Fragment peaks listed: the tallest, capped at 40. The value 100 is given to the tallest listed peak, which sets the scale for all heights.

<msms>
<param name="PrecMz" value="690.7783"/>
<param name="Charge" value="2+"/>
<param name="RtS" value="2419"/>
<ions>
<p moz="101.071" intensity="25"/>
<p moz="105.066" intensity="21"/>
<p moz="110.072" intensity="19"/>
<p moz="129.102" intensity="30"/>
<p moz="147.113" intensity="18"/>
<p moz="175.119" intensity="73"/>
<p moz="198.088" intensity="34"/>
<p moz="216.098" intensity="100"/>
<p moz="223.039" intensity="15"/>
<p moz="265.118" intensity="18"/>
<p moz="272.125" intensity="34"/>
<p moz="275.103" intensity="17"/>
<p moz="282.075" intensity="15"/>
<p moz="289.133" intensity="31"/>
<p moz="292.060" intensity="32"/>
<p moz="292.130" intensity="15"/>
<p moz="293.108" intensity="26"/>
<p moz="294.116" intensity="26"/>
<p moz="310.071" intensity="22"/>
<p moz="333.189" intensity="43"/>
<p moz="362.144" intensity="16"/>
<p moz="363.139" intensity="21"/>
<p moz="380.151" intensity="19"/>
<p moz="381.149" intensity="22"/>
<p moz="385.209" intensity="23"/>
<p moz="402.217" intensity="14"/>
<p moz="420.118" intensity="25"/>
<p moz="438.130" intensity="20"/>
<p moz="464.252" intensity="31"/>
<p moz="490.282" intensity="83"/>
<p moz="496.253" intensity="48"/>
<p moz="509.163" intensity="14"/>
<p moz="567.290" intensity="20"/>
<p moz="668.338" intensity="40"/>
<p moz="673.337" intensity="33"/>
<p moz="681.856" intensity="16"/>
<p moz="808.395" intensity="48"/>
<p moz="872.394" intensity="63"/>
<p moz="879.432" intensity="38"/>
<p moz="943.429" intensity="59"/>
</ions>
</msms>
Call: C(+47.98)ASQAGM(+15.99)TAYGTR, probability 85%
Mods: trioxidation on C1 and oxidation on M7; Elemental formula: C52H85N17O23S2; Theoretical neutral mass: 1379.5446 Da; Precursor error: -1.8 ppm; Backbone bonds with an ion: 9 of 12; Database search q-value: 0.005; Protein match: Calponin-3 (CNN3, Q15417); Protein's organism: Homo sapiens; Observed mass: 1379.542 Da
Peak labels:
101.071,imm(Q)
175.119,y(1)
223.039,b(2)
282.075,a(3)
292.060,b(3)-H2O
292.130,int. AYG
310.071,b(3)
333.189,y(3)
420.118,b(4)-H2O
438.130,b(4)
496.253,y(4)
509.163,b(5)
567.290,y(5)
668.338,y(6)
808.395,y(8)-CH4SO
872.394,y(8)
879.432,y(9)-CH4SO
943.429,y(9)

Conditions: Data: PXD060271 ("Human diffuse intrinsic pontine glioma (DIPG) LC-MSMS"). The material is from Homo sapiens. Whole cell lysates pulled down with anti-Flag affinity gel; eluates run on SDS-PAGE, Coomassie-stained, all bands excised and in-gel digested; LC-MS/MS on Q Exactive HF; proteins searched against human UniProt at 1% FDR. Sample conditions: material: cells; extract: anti-Flag immunoprecipitation. Protein cleavage by trypsin. Instrument and fragmentation method: Q Exactive HF, HCD.